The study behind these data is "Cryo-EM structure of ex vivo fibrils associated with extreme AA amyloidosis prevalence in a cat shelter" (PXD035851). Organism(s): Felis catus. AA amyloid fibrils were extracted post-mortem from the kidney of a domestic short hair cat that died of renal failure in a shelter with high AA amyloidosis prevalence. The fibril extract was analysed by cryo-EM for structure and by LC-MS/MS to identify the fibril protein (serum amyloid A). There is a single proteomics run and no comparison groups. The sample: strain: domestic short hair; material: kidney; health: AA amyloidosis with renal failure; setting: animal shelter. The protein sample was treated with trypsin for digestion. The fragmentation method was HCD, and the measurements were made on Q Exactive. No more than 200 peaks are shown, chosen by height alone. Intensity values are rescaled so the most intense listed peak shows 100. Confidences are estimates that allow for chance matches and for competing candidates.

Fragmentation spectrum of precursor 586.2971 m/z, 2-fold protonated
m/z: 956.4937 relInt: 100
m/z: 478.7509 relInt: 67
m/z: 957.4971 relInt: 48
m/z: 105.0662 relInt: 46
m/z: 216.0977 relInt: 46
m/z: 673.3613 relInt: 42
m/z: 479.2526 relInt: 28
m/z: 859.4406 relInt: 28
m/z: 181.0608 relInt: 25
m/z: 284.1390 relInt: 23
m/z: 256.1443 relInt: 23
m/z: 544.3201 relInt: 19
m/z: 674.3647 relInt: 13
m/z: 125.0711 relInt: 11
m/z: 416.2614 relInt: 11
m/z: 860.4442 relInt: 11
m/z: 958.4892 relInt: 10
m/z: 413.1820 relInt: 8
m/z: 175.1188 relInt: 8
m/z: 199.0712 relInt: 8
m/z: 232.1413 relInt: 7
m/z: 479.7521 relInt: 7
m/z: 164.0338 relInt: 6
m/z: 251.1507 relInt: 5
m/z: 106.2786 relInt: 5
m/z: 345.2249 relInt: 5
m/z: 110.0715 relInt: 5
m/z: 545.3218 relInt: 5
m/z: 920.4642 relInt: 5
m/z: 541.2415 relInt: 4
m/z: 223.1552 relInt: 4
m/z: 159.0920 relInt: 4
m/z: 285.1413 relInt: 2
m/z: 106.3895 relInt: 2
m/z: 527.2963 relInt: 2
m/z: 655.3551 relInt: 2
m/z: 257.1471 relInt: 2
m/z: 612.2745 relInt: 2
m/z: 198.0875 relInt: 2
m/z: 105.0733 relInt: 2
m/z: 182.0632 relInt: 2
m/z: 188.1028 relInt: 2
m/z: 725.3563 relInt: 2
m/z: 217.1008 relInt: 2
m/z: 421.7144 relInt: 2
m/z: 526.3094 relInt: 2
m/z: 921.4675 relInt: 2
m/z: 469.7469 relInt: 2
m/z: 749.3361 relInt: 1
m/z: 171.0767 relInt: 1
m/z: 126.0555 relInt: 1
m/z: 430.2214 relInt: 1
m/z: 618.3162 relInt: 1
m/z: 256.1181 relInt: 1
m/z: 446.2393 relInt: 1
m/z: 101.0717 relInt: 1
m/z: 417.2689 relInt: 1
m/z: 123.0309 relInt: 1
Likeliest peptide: SQPWEQALGR
Estimated confidence: firm, 99%
Other contenders: none
Modifications: none
Monoisotopic mass: 1170.5782 Da
Mass error: +1.3 ppm
Matched intensity: 79%
Source protein: Apolipoprotein E (NOP53, A0ABI7Y791)
Neutral mass: 1170.580 Da
Termini: one end was not made by the enzyme
Labelled peaks:
imm(Q)	101.0717
imm(W)	159.0920
y1	175.1188
a2	188.1028
b2-H2O	198.0875
b2-NH3	199.0712
b2	216.0977
b2 iso1	217.1008
y2	232.1413
internal PW-CO	256.1443
internal PW-CO iso1	257.1471
internal PW	284.1390
internal PW iso1	285.1413
y3	345.2249
internal PWE	413.1820
y4	416.2614
y4 iso1	417.2689
y7-NH3++	421.7144
y7++	430.2214
y8-H2O++	469.7469
y8++	478.7509
y8++ iso1	479.2526
y8++ iso2	479.7521
y5-NH3	527.2963
internal QPWE	541.2415
y5	544.3201
y5 iso1	545.3218
internal PWEQA	612.2745
y6-H2O	655.3551
y6	673.3613
y6 iso1	674.3647
internal PWEQAL	725.3563
y7	859.4406
y7 iso1	860.4442
y8	956.4937
y8 iso1	957.4971